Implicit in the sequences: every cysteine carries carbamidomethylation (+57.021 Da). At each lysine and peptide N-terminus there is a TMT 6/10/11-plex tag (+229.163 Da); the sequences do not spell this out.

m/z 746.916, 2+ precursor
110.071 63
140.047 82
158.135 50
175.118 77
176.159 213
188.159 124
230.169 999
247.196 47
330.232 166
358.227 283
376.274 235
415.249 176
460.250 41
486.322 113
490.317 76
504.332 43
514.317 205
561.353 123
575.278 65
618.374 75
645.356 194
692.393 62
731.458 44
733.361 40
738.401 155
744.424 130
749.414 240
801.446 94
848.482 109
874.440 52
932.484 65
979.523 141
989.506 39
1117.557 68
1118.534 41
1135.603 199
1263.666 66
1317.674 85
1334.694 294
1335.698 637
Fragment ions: y1 376.274; y2 504.332; y3 561.353; y4 692.393; y5 749.414; y6 848.482; y7 979.523; y9 1135.603; b1 358.227; b2 415.249; b3 514.317; b4 645.356; b5 744.424; b6 801.446; b7 932.484; b8 989.506; b9 1117.557; a1 330.232; a3 486.322; precursor-NH3 2+ 738.401; whole tag 230.169
Peptide call: QGVMVGMGQK, probability 99%
Mods: only the fixed ones
Formula: C58[13C]8H115N15[15N]2O17S2
Explained intensity: 64%
Bond coverage: 9 of 9
Measured neutral mass: 1491.817 Da
Termini: one end was not made by the enzyme

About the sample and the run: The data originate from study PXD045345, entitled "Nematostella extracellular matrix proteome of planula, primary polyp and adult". Taxon: Nematostella vectensis. Recorded for this sample: material: decellularized mesoglea (extracellular matrix). Proteolytic enzyme: trypsin. The mass spectrometer used for acquisition was Q Exactive.